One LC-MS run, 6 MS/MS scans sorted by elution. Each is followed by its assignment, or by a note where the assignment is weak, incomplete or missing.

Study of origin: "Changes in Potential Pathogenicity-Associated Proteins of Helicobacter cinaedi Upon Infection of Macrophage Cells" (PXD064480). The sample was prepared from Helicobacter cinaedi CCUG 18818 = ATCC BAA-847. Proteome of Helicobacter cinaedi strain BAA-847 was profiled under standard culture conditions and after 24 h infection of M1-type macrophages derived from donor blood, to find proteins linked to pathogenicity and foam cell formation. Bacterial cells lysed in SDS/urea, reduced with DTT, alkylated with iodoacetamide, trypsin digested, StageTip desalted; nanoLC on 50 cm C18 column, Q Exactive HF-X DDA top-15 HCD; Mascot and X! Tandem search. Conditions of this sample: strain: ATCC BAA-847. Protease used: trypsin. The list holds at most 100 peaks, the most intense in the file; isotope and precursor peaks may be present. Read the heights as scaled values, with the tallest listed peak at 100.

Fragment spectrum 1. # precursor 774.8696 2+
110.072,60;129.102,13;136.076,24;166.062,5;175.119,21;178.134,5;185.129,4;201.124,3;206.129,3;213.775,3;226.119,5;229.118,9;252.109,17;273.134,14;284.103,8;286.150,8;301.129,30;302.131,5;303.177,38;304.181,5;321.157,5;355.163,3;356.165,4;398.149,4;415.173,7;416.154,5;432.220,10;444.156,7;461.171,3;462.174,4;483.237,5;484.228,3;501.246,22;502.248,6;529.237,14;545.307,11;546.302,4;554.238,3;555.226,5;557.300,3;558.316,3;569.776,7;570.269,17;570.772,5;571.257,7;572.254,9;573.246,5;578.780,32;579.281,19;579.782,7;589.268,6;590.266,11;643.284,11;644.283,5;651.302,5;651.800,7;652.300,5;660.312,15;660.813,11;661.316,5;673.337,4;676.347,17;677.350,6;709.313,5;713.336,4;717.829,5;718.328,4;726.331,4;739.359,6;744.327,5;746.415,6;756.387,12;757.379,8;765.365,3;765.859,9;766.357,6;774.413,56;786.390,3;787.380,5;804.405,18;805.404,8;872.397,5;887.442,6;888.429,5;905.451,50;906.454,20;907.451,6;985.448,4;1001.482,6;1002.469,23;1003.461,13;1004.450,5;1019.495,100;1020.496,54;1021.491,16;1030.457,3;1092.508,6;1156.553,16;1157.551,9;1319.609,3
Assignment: LDYHNTQMLEQR via the M+1 peak (prob. 99%)
Formula: C65H102N20O22S; Stretches of unproven order: none
Annotated peaks: Imm-H = 110.072, Imm-Y = 136.076, y1 = 175.119, a2 = 201.124, b2 = 229.118, internal-HN = 252.109, internal-YH-CO = 273.134, y2-NH3 = 286.150, internal-YH = 301.129, internal-YH 13C = 302.131, y2 = 303.177, y2 13C = 304.181, internal-YHN = 415.173, internal-DYH = 416.154, y3 = 432.220, y8-H2O++ = 501.246, b4 = 529.237, y4 = 545.307, y9-H2O++ = 569.776, y9-NH3++ = 570.269, y9-NH3++ 13C = 570.772, y9++ = 578.780, y9++ 13C = 579.281, y9++ 13C2 = 579.782, b5 = 643.284, b5 13C = 644.283, y10-H2O++ = 651.302, y10-NH3++ = 651.800, y10-NH3++ 13C = 652.300, y10++ = 660.312, y10++ 13C = 660.813, y10++ 13C2 = 661.316, y5 = 676.347, y5 13C = 677.350, y11-NH3++ = 709.313, y11++ = 717.829, y11++ 13C = 718.328, b6 = 744.327, precursor-H2O++ = 765.365, precursor-NH3++ = 765.859, precursor-NH3++ 13C = 766.357, y6-H2O = 786.390, y6-NH3 = 787.380, y6 = 804.405, y6 13C = 805.404, b7 = 872.397, y7-H2O = 887.442, y7-NH3 = 888.429, y7 = 905.451, y7 13C = 906.454, y7 13C2 = 907.451, y8-H2O = 1001.482, y8-NH3 = 1002.469, y8 = 1019.495, y8 13C = 1020.496, y8 13C2 = 1021.491, y9 = 1156.553, y9 13C = 1157.551, y10 = 1319.609

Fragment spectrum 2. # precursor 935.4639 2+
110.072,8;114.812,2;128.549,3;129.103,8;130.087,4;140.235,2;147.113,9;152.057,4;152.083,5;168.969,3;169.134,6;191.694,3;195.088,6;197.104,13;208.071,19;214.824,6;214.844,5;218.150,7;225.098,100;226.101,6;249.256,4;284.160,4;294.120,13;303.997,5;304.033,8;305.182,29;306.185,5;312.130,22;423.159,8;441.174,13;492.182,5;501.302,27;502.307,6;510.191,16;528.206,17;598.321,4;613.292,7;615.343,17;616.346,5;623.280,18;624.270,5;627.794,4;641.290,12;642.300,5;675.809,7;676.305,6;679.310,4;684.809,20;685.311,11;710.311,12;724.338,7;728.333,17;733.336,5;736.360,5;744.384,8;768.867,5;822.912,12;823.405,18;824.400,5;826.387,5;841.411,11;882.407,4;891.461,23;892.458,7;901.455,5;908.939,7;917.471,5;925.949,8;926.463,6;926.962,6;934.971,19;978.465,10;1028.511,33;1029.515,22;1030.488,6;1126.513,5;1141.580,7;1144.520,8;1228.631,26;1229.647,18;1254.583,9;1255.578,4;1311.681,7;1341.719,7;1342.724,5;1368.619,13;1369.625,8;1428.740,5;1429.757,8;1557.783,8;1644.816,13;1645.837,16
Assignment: SHSESISIHFENPVSAK via the M+1 peak (prob. 99%)
Formula: C81H125N23O28; Protein's organism: Helicobacter cinaedi; Stretches of unproven order: S1-H2
Annotated peaks: Imm-H = 110.072, y1-H2O = 129.103, y1-NH3 = 130.087, y1 = 147.113, a2 = 197.104, y2 = 218.150, b2 = 225.098, b2 13C = 226.101, internal-PVS = 284.160, b3-H2O = 294.120, y3 = 305.182, y3 13C = 306.185, b3 = 312.130, b4-H2O = 423.159, b4 = 441.174, y5 = 501.302, y5 13C = 502.307, b5-H2O = 510.191, b5 = 528.206, y6-NH3 = 598.321, a6 = 613.292, y6 = 615.343, y6 13C = 616.346, b6-H2O = 623.280, b11++ = 627.794, b6 = 641.290, b12-H2O++ = 675.809, b12-H2O++ 13C = 676.305, b12++ = 684.809, b12++ 13C = 685.311, b7-H2O = 710.311, b13-H2O++ = 724.338, b7 = 728.333, b13++ = 733.336, y7 = 744.384, y15++ = 822.912, b8-H2O = 823.405, b15++ = 826.387, b8 = 841.411, y8 = 891.461, y8 13C = 892.458, precursor-H2O++ = 925.949, precursor-NH3++ = 926.463, precursor-NH3++ 13C = 926.962, b9 = 978.465, y9 = 1028.511, y9 13C = 1029.515, y10 = 1141.580, y11 = 1228.631, b11 = 1254.583, b11 13C = 1255.578, y12 = 1341.719, y12 13C = 1342.724, b12 = 1368.619, b12 13C = 1369.625, y13 = 1428.740, y14 = 1557.783, y15 = 1644.816

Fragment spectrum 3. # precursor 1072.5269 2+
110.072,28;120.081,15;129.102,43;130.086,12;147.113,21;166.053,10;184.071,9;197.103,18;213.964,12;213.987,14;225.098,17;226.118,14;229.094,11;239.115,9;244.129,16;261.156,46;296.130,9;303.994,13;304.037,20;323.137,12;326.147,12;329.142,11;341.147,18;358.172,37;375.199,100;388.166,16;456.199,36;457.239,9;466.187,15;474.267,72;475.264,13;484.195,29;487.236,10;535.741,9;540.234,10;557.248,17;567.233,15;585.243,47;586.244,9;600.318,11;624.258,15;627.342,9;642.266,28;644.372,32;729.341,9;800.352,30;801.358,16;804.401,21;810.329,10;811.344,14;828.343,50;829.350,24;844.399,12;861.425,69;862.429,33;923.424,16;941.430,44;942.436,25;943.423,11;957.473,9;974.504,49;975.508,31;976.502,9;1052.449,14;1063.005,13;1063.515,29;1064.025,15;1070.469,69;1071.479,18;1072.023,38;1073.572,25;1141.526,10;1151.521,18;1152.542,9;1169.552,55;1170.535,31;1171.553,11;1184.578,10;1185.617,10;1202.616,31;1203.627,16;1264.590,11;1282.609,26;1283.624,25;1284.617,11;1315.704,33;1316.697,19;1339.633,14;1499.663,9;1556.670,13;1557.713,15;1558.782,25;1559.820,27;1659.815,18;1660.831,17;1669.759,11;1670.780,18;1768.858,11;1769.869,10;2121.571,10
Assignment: VC[Carbamidomethyl]SHTGWLEVLGC[Carbamidomethyl]GIVNNK via the M+1 peak (prob. 99%)
Formula: C92H147N27O28S2; Protein's organism: Helicobacter cinaedi; Stretches of unproven order: V1-H4, G14-I15
Annotated peaks: Imm-H = 110.072, y1-H2O = 129.102, y1-NH3 = 130.086, y1 = 147.113, internal-SH-CO = 197.103, internal-SH = 225.098, internal-NN = 229.094, internal-HT = 239.115, y2-NH3 = 244.129, y2 = 261.156, internal-SHT = 326.147, y3-NH3 = 358.172, y3 = 375.199, internal-LGC[Carbamidomethyl]G = 388.166, a4 = 456.199, y4-NH3 = 457.239, b4-H2O = 466.187, y4 = 474.267, b4 = 484.195, b9++ = 535.741, a5 = 557.248, b5-H2O = 567.233, b5 = 585.243, b5 13C = 586.244, b6-H2O = 624.258, y6-NH3 = 627.342, b6 = 642.266, y6 = 644.372, a7 = 800.352, a7 13C = 801.358, y7 = 804.401, b7-H2O = 810.329, b7 = 828.343, b7 13C = 829.350, y8-NH3 = 844.399, y8 = 861.425, y8 13C = 862.429, b8-H2O = 923.424, b8 = 941.430, b8 13C = 942.436, y9-NH3 = 957.473, y9 = 974.504, y9 13C = 975.508, b9-H2O = 1052.449, precursor-H2O++ = 1063.005, precursor-NH3++ = 1063.515, precursor-NH3++ 13C = 1064.025, b9 = 1070.469, b9 13C = 1071.479, precursor++ = 1072.023, b10-H2O = 1151.521, b10 = 1169.552, y11 = 1202.616, y11 13C = 1203.627, b11 = 1282.609, b11 13C = 1283.624, b11 13C2 = 1284.617, y12 = 1315.704, y12 13C = 1316.697, b12 = 1339.633, b13 = 1499.663, y14 = 1558.782, b15 = 1669.759, b16 = 1768.858, b16 13C = 1769.869

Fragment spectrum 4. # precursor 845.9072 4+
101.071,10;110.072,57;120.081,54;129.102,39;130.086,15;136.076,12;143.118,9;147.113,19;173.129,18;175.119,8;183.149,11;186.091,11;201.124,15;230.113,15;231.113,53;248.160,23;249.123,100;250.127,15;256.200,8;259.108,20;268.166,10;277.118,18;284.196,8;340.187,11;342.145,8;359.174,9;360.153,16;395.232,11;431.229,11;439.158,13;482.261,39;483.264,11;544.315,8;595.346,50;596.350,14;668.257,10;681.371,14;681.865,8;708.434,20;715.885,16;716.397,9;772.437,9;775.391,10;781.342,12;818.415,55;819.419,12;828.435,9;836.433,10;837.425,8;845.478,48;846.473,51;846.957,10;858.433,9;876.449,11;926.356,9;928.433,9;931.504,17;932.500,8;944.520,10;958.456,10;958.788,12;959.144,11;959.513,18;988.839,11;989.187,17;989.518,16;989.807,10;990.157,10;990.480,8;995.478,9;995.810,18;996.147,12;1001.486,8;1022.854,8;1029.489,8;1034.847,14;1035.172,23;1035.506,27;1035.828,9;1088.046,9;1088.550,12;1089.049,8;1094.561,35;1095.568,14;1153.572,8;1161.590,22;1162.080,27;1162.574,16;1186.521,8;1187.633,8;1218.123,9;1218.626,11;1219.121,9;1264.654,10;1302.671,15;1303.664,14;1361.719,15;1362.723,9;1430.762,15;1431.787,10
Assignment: EFTQDDAHIFC[Carbamidomethyl]QTNQIKDEVNHIISFTK via the M+2 peak (prob. 99%)
Formula: C148H224N40O49S; Protein's organism: Helicobacter cinaedi; Stretches of unproven order: E1-F2, T3-Q4, D5-H8, C11-Q15, E19-H22
Annotated peaks: Imm-Q = 101.071, Imm-H = 110.072, Imm-F = 120.081, y1-H2O = 129.102, y1-NH3 = 130.086, y1 = 147.113, internal-IS-CO = 173.129, internal-IS = 201.124, internal-TQ = 230.113, y2 = 248.160, a2 = 249.123, a2 13C = 250.127, b2-H2O = 259.108, b2 = 277.118, b3-H2O = 360.153, y3 = 395.232, internal-DDAH = 439.158, y4 = 482.261, y4 13C = 483.264, y5 = 595.346, y5 13C = 596.350, y6 = 708.434, y12++ = 715.885, y13++ = 772.437, b8-H2O = 926.356, y24+++ = 958.456, y24+++ 13C = 958.788, b25+++ = 995.478, b25+++ 13C = 995.810, b25+++ 13C2 = 996.147, y26+++ = 1034.847, y26+++ 13C = 1035.172, y26+++ 13C2 = 1035.506, y18++ = 1088.046, y18++ 13C = 1088.550, y18++ 13C2 = 1089.049, y19++ = 1161.590, b10-H2O = 1186.521, y10 = 1187.633, y20++ = 1218.123, y20++ 13C = 1218.626, y20++ 13C2 = 1219.121, y11 = 1302.671, y11 13C = 1303.664, y12 = 1430.762

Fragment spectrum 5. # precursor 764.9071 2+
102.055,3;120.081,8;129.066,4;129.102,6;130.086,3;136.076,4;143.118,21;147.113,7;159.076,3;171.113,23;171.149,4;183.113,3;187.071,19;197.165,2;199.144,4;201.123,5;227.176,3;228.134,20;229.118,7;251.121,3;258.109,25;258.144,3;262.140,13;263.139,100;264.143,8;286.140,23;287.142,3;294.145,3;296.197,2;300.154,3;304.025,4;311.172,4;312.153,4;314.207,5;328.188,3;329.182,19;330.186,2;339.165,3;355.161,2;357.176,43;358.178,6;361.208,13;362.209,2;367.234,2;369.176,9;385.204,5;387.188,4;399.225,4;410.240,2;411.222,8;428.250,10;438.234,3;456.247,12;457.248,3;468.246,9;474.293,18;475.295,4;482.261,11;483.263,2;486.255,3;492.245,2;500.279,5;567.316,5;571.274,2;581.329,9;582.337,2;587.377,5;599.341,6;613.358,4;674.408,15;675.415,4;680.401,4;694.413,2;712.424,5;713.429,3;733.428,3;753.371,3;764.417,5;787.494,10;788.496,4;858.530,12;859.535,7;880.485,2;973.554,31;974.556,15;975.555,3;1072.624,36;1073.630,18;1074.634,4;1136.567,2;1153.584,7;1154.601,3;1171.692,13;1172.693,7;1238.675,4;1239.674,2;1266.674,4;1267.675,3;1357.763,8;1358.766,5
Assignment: KILTNYFESGLPF (prob. 60%) / something else (prob. 40%)
Annotated peaks: Imm-E = 102.055, Imm-F = 120.081, Imm-Y = 136.076, y2 = 263.139, y2 13C = 264.143, b6 = 733.428, b7 = 880.485, b10-NH3 = 1136.567, b10 = 1153.584, a11 = 1238.675, a11 13C = 1239.674, b11 = 1266.674, b11 13C = 1267.675

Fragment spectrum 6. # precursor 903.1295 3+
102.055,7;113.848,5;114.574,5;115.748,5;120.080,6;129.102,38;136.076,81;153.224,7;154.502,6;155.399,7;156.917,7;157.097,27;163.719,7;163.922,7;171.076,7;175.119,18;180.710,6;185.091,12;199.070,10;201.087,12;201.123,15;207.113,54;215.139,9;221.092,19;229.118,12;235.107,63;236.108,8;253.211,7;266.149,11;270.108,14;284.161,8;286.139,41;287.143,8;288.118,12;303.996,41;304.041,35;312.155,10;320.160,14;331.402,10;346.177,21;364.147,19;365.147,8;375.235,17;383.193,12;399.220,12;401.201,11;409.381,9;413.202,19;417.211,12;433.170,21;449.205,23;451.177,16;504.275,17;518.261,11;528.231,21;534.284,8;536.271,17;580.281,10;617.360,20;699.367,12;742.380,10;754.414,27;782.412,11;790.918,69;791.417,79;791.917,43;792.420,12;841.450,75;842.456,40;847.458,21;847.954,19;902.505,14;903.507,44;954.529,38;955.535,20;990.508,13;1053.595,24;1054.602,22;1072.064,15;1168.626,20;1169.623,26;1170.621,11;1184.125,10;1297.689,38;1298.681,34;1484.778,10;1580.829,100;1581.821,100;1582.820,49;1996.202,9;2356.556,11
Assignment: YAESLYGVELPSVEDVISHLESLR via the M+2 peak (prob. 99%)
Formula: C121H189N29O41; Protein's organism: Helicobacter cinaedi; Stretches of unproven order: Y1-A2, L5-E9, S12-V13, S22-L23
Annotated peaks: Imm-E = 102.055, internal-GV-CO = 129.102, Imm-Y = 136.076, internal-GV = 157.097, y1 = 175.119, internal-PS = 185.091, internal-AE = 201.087, internal-SL = 201.123, a2 = 207.113, internal-YG = 221.092, internal-VE = 229.118, b2 = 235.107, b2 13C = 236.108, internal-PSV-H2O = 266.149, internal-AES-H2O = 270.108, internal-PSV = 284.161, internal-GVE = 286.139, internal-GVE 13C = 287.143, internal-AES = 288.118, internal-YGV = 320.160, b3 = 364.147, b3 13C = 365.147, y3 = 375.235, internal-GVEL = 399.220, internal-AESL = 401.201, internal-PSVE = 413.202, b4-H2O = 433.170, internal-YGVE = 449.205, b4 = 451.177, y4 = 504.275, internal-PSVED = 528.231, y5 = 617.360, y13++ = 742.380, y6 = 754.414, y14-NH3++ = 782.412, y14++ = 790.918, y14++ 13C = 791.417, y14++ 13C2 = 791.917, y14++ 13C3 = 792.420, y7 = 841.450, y7 13C = 842.456, y15++ = 847.458, y15++ 13C = 847.954, y8 = 954.529, y8 13C = 955.535, y9 = 1053.595, y9 13C = 1054.602, y10 = 1168.626, y10 13C = 1169.623, y10 13C2 = 1170.621, y11 = 1297.689, y14 = 1580.829, y14 13C = 1581.821, y14 13C2 = 1582.820